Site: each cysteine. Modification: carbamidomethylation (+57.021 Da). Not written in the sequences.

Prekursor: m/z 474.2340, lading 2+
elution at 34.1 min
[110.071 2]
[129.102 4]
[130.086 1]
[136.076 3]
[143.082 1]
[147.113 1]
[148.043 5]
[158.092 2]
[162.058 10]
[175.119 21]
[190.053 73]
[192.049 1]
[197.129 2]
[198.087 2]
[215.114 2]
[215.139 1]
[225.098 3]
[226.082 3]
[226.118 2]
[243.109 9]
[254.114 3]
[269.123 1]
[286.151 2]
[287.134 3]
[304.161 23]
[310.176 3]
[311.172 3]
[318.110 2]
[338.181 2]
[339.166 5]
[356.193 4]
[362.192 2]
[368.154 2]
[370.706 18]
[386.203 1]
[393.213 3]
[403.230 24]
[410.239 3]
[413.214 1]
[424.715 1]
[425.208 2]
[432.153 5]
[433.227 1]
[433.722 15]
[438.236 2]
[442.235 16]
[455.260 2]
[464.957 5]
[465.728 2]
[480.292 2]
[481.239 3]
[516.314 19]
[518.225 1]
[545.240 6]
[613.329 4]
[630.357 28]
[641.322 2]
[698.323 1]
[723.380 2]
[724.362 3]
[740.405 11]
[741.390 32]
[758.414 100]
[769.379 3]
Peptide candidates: {"[+42.0106]-M[+15.9949]QNLVER": "almost certain, 99%"}
Modified residues: acetylation on the N-terminus and oxidation on M1; Molecular formula: C38H66N12O14S; Monoisotopic mass: 946.4542 Da; Error: -0.8 ppm; Intensity explained: 81%; Backbone bonds with an ion: 6 of 6; Protein match: Adenylyl cyclase-associated protein 1 (CAP1, Q01518); Position in protein: 4-10; Order not shown by the fragments: none
Fragment annotation: 158.092 [y1-NH3] | 162.058 [a1] | 175.119 [y1] | 190.053 [b1] | 215.114 [internal QN-CO] | 243.109 [internal QN] | 254.114 [b2-CH4SO] | 286.151 [y2-H2O] | 287.134 [y2-NH3] | 304.161 [y2] | 318.110 [b2] | 356.193 [internal QNL] | 368.154 [b3-CH4SO] | 370.706 [y6-H2O 2+] | 386.203 [y3-NH3] | 403.230 [y3] | 432.153 [b3] | 442.235 [prec-CH4SO 2+] | 455.260 [internal QNLV] | 481.239 [b4-CH4SO] | 516.314 [y4] | 545.240 [b4] | 613.329 [y5-NH3] | 630.357 [y5] | 740.405 [y6-H2O] | 741.390 [y6-NH3] | 758.414 [y6]

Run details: The sample was prepared from Homo sapiens. Fragmentation method: HCD.